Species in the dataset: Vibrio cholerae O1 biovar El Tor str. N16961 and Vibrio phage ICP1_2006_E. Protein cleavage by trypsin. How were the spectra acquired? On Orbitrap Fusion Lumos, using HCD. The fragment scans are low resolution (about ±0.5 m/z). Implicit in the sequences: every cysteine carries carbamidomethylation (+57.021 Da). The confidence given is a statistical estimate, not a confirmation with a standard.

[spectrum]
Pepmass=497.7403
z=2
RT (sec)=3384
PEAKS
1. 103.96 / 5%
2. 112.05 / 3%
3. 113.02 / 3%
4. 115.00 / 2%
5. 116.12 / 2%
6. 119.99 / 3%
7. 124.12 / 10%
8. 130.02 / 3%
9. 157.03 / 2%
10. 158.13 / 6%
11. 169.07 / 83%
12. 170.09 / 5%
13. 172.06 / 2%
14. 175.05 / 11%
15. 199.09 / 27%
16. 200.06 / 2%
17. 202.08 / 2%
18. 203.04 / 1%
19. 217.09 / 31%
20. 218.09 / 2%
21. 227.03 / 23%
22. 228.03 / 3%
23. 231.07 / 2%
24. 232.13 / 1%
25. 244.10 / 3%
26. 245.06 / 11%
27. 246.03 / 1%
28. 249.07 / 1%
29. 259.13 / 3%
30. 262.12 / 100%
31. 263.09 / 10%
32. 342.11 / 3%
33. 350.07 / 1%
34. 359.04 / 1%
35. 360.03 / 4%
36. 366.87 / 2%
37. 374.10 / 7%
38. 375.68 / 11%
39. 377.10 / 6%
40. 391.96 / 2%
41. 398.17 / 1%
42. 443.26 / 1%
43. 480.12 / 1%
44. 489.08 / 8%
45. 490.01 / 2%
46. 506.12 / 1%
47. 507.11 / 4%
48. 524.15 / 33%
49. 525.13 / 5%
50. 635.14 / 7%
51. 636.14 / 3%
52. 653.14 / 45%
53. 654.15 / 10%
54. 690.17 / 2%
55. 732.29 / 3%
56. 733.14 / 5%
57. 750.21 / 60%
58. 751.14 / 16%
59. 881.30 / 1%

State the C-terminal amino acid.
Arginine, written R.

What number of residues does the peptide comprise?
Residues: 8.

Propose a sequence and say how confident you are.
  LMPEFDSR	99%

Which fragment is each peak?
ion	m/z
y2+	262.12
y6+	750.21
y5+	653.14
y4+	524.15
a2+	217.09
b2-H2O+	227.03
y6+ M+1	751.14
b2+	245.06
y6++	375.68
y1+	175.05
y5+ M+1	654.15
y5-H2O+	635.14
y3+	377.10
y4+ M+1	525.13
imm. M	103.96
y4-NH3+	507.11
y3-NH3+	360.03
y6-H2O+	732.29
b3+	342.11
imm. F	119.99
y2-H2O+	244.10

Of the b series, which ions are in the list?
b2 and b3.

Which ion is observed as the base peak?
Identity of m/z 262.12: y2+ - the last 2 residues (SR), charge 1+.

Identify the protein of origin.
Uncharacterized protein ORF127 (ORF127, F1D1F0, Vibrio phage), residues 476 to 483.